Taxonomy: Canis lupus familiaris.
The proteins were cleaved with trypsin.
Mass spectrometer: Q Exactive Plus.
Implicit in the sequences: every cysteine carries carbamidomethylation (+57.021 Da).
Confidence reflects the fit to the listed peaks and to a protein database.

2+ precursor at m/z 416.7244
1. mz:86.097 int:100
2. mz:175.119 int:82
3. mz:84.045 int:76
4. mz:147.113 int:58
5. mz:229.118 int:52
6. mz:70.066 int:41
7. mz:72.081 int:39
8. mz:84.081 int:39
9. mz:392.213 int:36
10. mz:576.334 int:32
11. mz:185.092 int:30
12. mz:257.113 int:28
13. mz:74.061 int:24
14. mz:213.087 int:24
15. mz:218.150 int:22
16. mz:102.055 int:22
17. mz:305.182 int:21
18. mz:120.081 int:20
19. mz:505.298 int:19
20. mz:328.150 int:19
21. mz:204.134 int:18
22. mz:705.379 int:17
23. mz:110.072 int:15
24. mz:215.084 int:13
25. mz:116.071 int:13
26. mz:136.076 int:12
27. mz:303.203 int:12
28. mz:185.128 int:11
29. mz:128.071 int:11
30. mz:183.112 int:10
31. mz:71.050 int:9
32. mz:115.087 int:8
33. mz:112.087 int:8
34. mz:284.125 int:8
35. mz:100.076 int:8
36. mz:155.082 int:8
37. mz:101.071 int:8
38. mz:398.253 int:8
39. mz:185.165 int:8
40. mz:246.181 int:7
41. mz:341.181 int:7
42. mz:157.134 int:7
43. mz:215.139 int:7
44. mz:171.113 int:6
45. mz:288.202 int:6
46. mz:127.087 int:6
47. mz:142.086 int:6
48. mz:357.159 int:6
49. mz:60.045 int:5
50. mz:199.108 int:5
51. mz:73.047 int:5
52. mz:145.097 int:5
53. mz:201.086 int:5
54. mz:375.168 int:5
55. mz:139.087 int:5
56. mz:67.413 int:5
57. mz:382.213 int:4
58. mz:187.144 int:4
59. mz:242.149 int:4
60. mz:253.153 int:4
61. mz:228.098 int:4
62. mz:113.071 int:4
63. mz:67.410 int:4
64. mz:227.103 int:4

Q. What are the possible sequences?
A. [Delta:H(2)C(2)]-TEALSSAK (probable, 85%)

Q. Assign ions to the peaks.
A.
60.045 immonium S
74.061 immonium T
84.045 immonium E-H2O
84.081 immonium K-NH3
86.097 immonium L/I
100.076 a1
102.055 immonium E
128.071 b1
147.113 y1
218.150 y2
229.118 a2
253.153 y5++
257.113 b2
305.182 y3
328.150 b3
392.213 y4
505.298 y5
576.334 y6
705.379 y7